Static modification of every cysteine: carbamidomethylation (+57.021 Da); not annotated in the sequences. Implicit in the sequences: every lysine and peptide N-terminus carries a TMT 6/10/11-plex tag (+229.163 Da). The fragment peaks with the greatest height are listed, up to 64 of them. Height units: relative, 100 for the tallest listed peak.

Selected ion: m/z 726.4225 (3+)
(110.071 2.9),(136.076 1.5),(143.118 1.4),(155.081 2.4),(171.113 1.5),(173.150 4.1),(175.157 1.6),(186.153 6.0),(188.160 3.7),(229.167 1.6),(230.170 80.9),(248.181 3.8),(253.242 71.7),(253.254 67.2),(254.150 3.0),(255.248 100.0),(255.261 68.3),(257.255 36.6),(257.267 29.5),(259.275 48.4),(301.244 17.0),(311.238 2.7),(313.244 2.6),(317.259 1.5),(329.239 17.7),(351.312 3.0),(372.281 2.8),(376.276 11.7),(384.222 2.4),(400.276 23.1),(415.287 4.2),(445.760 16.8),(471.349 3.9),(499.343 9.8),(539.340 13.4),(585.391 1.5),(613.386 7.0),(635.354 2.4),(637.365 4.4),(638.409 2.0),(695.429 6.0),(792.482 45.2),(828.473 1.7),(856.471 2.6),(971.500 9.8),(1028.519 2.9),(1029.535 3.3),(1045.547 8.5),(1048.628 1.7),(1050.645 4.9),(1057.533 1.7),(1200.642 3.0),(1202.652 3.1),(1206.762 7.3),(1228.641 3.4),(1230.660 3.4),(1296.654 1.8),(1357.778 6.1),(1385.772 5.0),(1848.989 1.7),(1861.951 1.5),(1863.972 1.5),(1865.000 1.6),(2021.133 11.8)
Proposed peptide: VAVNNEDGKPGVYK (very strong, 99%)
Modifications: only the fixed ones
Elemental formula: C89[13C]12H164N21[15N]3O28
Monoisotopic mass: 2176.2461 Da
Intensity explained: 34%
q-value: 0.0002
Protein match: Large ribosomal subunit protein uL23m (MGAL_10B085235, A0A8B6E0S8)
Location: 86-99
Taxon: Mytilus galloprovincialis
Order taken from the database: N5-E6
Peak identities:
imm. Y	136.076
cleaved tag	230.170
int(PGV)	254.150
a1	301.244
b1	329.239
a2	372.281
y1	376.276
b2	400.276
a3	471.349
b3	499.343
y2	539.340
a4	585.391
b4	613.386
y3	638.409
y4	695.429
y5	792.482
a6	828.473
b6	856.471
b7	971.500
b8	1028.519
y7	1206.762
a9	1357.778
b9	1385.772

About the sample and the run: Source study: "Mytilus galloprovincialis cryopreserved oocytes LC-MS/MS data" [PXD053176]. The material is from Mytilus galloprovincialis. The study tests how two cryoprotectants, dimethyl sulfoxide and ethylene glycol, affect Mediterranean mussel oocytes, either alone with flash freezing or followed by monitored slow freezing, against seawater controls. Oocytes from four females were split into five treatments. The 20 samples were TMT-labelled and pooled, so each run holds a mix of conditions. Recorded for this sample: material: oocytes; multiplexed conditions: seawater control, DMSO 1.5 M, ethylene glycol 1.5 M, each cryoprotectant with flash freezing or monitored slow freezing; fraction: 5. Digestion was done with trypsin. Which instrument? LTQ Orbitrap Elite.